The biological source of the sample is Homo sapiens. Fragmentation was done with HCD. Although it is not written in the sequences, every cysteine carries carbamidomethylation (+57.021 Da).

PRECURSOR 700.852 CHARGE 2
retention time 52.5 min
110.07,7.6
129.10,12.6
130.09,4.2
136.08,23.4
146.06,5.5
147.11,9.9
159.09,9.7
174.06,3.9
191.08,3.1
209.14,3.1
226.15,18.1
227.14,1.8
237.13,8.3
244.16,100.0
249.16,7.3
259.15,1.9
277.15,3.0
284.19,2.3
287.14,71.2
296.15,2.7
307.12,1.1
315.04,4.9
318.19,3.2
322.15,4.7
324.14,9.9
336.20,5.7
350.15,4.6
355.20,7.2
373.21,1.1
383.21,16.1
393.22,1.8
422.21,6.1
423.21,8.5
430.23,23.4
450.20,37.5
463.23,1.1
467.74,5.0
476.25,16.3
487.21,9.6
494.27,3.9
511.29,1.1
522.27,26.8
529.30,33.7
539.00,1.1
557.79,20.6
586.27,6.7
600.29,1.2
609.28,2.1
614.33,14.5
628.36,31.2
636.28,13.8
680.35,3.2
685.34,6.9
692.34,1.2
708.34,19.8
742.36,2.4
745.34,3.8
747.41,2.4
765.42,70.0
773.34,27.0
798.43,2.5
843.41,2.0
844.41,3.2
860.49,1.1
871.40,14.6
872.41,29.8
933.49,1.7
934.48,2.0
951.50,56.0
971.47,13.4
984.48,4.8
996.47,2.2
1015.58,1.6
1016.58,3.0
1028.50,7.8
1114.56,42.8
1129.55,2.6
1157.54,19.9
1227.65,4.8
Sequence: (ac)-MIYWHVVGEPK 0.99
Mods: acetylation on the N-terminus
Elemental formula: C67H97N15O16S
Monoisotopic mass: 1399.6958 Da
Share of listed intensity explained: 88%
Bonds covered: 10 of 10
Species: Homo sapiens
Neutral mass: 1399.689 Da
Stretches of unproven order: none
Peak labels: y1 147.11, y2 244.16, y3 373.21, y4 430.23, y5 529.30, y6 628.36, y7 765.42, y7^2 383.21, y8 951.50, y8^2 476.25, y9 1114.56, y9^2 557.79, y10 1227.65, y10^2 614.33, b1 174.06, b2 287.14, b3 450.20, b4 636.28, b5 773.34, b6 872.41, b7 971.47, b8 1028.50, b9 1157.54, y1-H2O 129.10, y1-NH3 130.09, y2-H2O 226.15, y2-NH3 227.14, y3-H2O 355.20, y5-H2O 511.29, y7-H2O 747.41, y8-H2O 933.49, y8-NH3 934.48, y8-NH3^2 467.74, a1 146.06, a2 259.15, a3 422.21, a5 745.34, a6 844.41, a9 1129.55, prec-NH3^2 692.34, int HV-CO 209.14, int HV 237.13, int IY-CO 249.16, int IY 277.15, int WH-CO 296.15, int YW-CO 322.15, int WH 324.14, int HVV 336.20, int YW 350.15, int HVVG 393.22, int WHV 423.21, int IYW 463.23, int YWH 487.21, int YWHV 586.27, int IYWH 600.29, imm H 110.07, imm Y 136.08, imm W 159.09